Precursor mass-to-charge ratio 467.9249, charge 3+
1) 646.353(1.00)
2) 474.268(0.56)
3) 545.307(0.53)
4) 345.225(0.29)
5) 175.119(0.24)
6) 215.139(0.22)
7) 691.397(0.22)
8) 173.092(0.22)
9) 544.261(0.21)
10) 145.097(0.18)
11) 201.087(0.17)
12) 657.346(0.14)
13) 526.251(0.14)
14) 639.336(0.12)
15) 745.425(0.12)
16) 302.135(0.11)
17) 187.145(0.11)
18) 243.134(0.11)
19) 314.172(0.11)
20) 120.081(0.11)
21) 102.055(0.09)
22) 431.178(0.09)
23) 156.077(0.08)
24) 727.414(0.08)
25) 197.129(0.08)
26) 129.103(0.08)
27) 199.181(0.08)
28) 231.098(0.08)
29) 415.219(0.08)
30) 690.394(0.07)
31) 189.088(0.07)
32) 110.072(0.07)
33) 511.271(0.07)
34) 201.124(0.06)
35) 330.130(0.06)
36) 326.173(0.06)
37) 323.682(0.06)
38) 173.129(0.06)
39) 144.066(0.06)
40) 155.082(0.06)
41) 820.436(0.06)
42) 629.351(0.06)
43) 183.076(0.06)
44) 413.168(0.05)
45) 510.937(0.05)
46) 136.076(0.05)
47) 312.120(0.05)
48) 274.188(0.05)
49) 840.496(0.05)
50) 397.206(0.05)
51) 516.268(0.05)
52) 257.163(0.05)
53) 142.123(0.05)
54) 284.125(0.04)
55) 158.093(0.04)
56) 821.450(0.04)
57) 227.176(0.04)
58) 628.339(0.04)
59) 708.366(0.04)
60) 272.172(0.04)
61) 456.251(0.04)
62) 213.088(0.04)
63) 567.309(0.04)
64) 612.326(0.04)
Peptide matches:
  LTEAELVTAEAVR, probability 0.99
Calculated mass: 1400.7511 Da
Precursor error: +1.3 ppm
Explained intensity: 81%
Taxon: Homo sapiens
Residues whose order the peaks leave open: L1-T2, E3-A4
Fragment matches:
y1 +R: 175.119
y2 +V: 274.188
y3 +A: 345.225
y4 +E: 474.268
y5 +A: 545.307
y6 +T: 646.353
y6^2: 323.682
y7 +V: 745.425
b2 +LT: 215.139
b4 +EA: 415.219
b5 +E: 544.261
b6 +L: 657.346
y1-NH3: 158.093
y2-NH3: 257.163
y6-H2O: 628.339
y7-H2O: 727.414
y8-H2O: 840.496
b2-H2O: 197.129
b3-H2O: 326.173
b4-H2O: 397.206
b5-H2O: 526.251
b6-H2O: 639.336
a2: 187.145
a5: 516.268
a6: 629.351
TA-CO internal: 145.097
TA-H2O internal: 155.082
TA internal: 173.092
VT-CO internal: 173.129
EA-H2O internal: 183.076
EA internal: 201.087
VT internal: 201.124
TE-H2O internal: 213.088
TE internal: 231.098
EL internal: 243.134
TEA-H2O internal: 284.125
TEA internal: 302.135
EAE-H2O internal: 312.120
AEL internal: 314.172
EAE internal: 330.130
TEAE internal: 431.178
immonium E: 102.055

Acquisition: Sample from Homo sapiens. Sample details: method: Q Exactive, LC-MS/MS. The spectra were recorded with HCD fragmentation.